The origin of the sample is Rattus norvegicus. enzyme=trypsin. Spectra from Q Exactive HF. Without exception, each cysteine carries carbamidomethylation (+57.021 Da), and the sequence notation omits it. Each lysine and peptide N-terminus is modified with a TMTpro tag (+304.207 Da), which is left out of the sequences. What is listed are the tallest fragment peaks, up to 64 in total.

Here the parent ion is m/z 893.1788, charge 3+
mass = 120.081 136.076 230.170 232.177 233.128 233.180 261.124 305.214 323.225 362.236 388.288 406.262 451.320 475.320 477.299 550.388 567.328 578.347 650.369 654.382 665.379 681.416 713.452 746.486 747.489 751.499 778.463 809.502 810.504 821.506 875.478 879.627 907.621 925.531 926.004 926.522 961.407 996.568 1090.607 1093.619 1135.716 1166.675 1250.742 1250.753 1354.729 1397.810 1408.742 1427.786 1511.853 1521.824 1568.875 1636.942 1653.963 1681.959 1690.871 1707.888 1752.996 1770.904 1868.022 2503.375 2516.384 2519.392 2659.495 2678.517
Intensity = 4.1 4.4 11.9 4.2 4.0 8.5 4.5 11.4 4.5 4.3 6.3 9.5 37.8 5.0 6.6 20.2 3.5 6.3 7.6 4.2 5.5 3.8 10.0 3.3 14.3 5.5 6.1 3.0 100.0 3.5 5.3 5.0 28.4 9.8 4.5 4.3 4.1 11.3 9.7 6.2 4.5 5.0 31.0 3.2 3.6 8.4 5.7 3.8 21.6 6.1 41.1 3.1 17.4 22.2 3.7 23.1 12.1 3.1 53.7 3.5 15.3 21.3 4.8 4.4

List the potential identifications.
GLKPMDFNGLADPYVK - 99%

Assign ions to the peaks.
F immonium 120.081
Y immonium 136.076
internal PY-CO 233.128
internal PY 261.124
intact tag 305.214
b1 362.236
y1 451.320
b2 475.320
y2 550.388
y3 713.452
y4 810.504
a3 879.627
b3 907.621
y5 925.531
b12-NH3++ 926.004
y6 996.568
b5 1135.716
y8 1166.675
b6 1250.742
b7 1397.810
y10 1427.786
b8 1511.853
b9 1568.875
a10 1653.963
b10 1681.959
b11 1752.996
y13 1770.904
b12 1868.022